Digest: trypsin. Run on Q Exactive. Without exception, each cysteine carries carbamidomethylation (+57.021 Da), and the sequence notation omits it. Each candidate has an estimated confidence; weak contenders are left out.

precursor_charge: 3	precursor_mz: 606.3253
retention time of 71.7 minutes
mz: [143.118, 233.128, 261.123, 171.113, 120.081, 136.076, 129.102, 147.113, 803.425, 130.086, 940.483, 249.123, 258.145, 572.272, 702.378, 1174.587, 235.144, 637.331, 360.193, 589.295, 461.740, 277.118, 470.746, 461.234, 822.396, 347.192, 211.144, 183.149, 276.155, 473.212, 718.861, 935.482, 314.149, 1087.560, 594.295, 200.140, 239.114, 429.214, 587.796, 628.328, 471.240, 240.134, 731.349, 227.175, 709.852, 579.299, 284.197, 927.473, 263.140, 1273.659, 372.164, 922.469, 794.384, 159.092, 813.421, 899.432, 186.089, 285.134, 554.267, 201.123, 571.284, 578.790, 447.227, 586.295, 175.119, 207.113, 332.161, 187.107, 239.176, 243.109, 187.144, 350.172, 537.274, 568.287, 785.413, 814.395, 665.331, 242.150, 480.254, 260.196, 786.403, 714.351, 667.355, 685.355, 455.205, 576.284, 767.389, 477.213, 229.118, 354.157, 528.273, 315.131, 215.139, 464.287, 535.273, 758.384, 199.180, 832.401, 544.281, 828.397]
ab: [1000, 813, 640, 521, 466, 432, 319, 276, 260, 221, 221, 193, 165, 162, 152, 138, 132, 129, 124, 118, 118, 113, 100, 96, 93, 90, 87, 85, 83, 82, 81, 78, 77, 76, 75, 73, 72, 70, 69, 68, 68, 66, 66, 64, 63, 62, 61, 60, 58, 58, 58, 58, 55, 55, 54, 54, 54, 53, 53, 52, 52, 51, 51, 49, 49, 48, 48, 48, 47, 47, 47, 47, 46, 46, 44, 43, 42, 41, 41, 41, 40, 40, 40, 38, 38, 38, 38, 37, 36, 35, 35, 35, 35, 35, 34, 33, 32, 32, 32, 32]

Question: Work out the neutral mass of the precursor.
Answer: A neutral mass of 1815.954 Da follows from (m/z − 1.00728) × 3.

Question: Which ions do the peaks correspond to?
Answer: y1 = 147.113; y2 = 276.155; y3 = 347.192; y4 = 461.234; y5 = 589.295; y6 = 702.378; y7 = 803.425; y8 = 940.483; y8++ = 470.746; y9 = 1087.560; y9++ = 544.281; y10 = 1174.587; y10++ = 587.796; y11 = 1273.659; y11++ = 637.331; y12++ = 718.861; y13++ = 767.389; b2 = 171.113; b3 = 284.197; y1-H2O = 129.102; y1-NH3 = 130.086; y2-H2O = 258.145; y5-H2O = 571.284; y5-NH3 = 572.272; y6-NH3 = 685.355; y7-H2O = 785.413; y7-NH3 = 786.403; y8-H2O = 922.469; y8-H2O++ = 461.740; y9-H2O++ = 535.273; y10-H2O++ = 578.790; y11-H2O++ = 628.328; y12-H2O++ = 709.852; y13-H2O++ = 758.384; a2 = 143.118; int LP-CO = 183.149; int NA = 186.089; int VS = 187.107; int TI-CO = 187.144; int IL-CO = 199.180; int LP = 211.144; int TI = 215.139; int IL = 227.175; int PY-CO = 233.128; int YV-CO = 235.144; int HT = 239.114; int IQ = 242.150; int QN = 243.109; int PY = 261.123; int YV = 263.140; int FH = 285.134; int QNA = 314.149; int NAE = 315.131; int YVS-H2O = 332.161; int YVS = 350.172; int SFH-H2O = 354.157; int PYV = 360.193; int SFH = 372.164; int PYVS = 447.227; int SFHT = 473.212; int HTIQ = 480.254; int PYVSF = 594.295; int PYVSFH = 731.349; immonium F = 120.081; immonium Y = 136.076

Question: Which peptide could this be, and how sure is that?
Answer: GILPYVSFHTIQNAEK
Assignment confidence: near certain, 99%

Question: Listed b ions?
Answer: b2 and b3.

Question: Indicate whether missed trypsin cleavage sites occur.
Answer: No missed cleavages.